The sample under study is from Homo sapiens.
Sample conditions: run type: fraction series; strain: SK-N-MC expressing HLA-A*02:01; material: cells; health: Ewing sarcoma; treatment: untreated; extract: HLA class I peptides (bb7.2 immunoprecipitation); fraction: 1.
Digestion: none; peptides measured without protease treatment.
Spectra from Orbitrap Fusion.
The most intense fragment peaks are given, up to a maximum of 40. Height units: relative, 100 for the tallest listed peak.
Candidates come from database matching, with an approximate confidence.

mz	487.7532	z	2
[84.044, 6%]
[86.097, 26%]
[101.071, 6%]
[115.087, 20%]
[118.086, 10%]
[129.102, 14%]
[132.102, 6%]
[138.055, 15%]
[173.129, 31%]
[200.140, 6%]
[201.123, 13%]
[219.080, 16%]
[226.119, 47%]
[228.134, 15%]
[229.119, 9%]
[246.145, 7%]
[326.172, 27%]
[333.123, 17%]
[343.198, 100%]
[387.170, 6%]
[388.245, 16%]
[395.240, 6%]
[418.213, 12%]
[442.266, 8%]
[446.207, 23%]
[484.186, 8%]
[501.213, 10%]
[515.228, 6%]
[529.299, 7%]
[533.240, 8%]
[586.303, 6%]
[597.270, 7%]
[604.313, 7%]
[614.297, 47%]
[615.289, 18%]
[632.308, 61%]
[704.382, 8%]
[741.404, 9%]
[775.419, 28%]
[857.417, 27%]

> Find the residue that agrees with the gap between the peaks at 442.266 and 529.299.
Taking the difference yields 87.033, in agreement with serine (S), residue mass 87.032.

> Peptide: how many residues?
Number of residues: 9.

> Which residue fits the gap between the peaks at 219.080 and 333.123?
The residue matching the gap of 114.043 is asparagine (N), residue mass 114.043.

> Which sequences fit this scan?
AM(+15.99)NISVPQV
Confidence in the match: 0.99

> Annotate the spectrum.
imm. Q-17 84.044
imm. L/I 86.097
imm. Q 101.071
y1 118.086
int. IS-28 173.129
int. IS 201.123
b2 219.080
int. PQ 226.119
y2-18 228.134
y2-17 229.119
y2 246.145
y3-17 326.172
b3 333.123
y3 343.198
a4 418.213
y4 442.266
b4 446.207
b5-18 515.228
y5 529.299
b5 533.240
a6 604.313
b6-18 614.297
b6 632.308
b8 857.417

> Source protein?
Serine/threonine-protein kinase SIK3 (SIK3, Q9Y2K2), residues 420 to 428.

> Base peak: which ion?
The peak at m/z 343.198 comes from y3, that is, the last 3 residues (PQV), charge 1+.

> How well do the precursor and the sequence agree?
From the calculated m/z, 487.7524, an error of +1.6 ppm follows.